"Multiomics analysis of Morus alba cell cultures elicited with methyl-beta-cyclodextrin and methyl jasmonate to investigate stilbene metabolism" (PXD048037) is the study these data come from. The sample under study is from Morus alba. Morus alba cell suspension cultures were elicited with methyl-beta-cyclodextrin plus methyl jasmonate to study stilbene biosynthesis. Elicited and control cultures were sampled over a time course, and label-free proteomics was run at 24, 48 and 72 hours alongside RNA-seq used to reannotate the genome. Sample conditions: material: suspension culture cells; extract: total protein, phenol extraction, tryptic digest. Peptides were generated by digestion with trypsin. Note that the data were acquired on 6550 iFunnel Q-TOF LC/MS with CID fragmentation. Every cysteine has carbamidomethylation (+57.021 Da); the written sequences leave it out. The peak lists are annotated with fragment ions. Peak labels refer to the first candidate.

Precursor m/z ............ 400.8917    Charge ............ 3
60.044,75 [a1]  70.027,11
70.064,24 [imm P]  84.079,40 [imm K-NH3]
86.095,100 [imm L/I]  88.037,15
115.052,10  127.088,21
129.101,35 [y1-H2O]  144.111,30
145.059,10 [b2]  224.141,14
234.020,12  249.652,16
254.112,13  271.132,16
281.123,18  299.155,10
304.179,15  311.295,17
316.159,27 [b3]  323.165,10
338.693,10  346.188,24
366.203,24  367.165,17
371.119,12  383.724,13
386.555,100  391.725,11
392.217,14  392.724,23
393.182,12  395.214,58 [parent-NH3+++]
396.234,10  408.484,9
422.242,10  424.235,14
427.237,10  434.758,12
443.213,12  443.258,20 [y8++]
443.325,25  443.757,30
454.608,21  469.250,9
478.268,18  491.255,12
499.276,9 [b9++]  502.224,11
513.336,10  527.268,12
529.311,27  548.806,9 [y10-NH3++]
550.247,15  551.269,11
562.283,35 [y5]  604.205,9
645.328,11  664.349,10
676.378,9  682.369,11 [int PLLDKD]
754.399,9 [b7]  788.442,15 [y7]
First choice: SGK(+43.01)PLLDKDGK
Estimated probability: 35%
Other possibilities: anything else [65%]